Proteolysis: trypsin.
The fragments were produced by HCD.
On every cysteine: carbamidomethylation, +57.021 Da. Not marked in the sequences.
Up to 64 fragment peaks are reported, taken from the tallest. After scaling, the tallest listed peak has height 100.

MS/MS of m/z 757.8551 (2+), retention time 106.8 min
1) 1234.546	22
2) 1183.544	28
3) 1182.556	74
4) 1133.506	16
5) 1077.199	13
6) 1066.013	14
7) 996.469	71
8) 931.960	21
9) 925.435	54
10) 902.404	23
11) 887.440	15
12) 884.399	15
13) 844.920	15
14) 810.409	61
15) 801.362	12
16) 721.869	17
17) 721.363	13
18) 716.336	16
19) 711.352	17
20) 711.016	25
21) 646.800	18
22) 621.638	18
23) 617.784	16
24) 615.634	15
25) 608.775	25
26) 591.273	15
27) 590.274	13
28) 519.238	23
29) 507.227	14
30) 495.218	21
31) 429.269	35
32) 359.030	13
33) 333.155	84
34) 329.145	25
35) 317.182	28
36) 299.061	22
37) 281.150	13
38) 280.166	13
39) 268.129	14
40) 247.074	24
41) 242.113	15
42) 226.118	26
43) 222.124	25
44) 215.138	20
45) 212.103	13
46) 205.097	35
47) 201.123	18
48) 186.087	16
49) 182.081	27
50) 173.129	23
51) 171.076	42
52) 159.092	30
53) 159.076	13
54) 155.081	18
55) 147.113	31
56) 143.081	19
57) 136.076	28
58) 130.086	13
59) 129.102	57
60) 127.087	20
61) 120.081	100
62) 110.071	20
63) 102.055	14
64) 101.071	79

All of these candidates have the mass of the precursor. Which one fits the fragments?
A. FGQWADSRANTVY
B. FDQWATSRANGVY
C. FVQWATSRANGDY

Answer: A (FGQWADSRANTVY).

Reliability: 99%
Explained peaks: 182.081 y1 | 281.150 y2 | 810.409 y7 | 925.435 y8 | 996.469 y9 | 1182.556 y10 | 205.097 b2 | 333.155 b3 | 519.238 b4 | 590.274 b5 | 1133.506 b10 | 1234.546 b11 | 617.784 b11++ | 646.800 y11-H2O++ | 608.775 b11-H2O++ | 173.129 int(TV-CO) | 186.087 int(GQ) | 201.123 int(TV) | 101.071 imm. Q | 120.081 imm. F | 136.076 imm. Y | 159.092 imm. W